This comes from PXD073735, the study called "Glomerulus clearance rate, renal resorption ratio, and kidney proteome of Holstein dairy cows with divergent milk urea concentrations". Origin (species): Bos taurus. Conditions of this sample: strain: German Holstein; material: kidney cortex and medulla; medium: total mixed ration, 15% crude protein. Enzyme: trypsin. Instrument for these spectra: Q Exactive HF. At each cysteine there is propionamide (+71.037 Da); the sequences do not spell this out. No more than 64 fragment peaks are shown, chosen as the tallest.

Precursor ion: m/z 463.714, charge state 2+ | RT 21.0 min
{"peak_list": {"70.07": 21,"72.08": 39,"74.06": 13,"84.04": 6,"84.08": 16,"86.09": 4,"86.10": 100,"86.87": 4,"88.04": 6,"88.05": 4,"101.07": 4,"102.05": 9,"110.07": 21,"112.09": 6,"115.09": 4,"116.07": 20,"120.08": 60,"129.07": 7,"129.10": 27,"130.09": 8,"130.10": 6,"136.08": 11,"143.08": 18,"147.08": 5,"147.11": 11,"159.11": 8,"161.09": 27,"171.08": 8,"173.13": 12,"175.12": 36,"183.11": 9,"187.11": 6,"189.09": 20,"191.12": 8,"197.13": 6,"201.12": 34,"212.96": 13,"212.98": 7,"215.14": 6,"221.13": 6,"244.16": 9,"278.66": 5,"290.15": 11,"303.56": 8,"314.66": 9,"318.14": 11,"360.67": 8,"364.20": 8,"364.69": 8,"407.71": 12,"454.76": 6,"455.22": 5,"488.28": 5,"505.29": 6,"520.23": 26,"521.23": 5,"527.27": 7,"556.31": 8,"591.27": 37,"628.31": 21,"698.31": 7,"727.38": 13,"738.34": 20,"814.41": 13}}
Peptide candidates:
#1 STFATEDR (0.99)
Intensity explained: 33%; From protein: Enoyl-CoA hydratase, mitochondrial (ECHS1, Q58DM8); Position in protein: 265-272; Neutral mass: 925.413 Da; Cleavage: one end was not made by the enzyme
Peaks accounted for:
Imm-T: 74.06
Imm-E-18: 84.04
Imm-D: 88.04
Imm-E: 102.05
Imm-R-17: 112.09
Imm-F: 120.08
a_2: 161.09
b_2-18: 171.08
y_1: 175.12
b_2: 189.09
y_2: 290.15
b_3-18: 318.14
y_6-18^2: 360.67
y_4: 520.23
y_5: 591.27
y_6: 738.34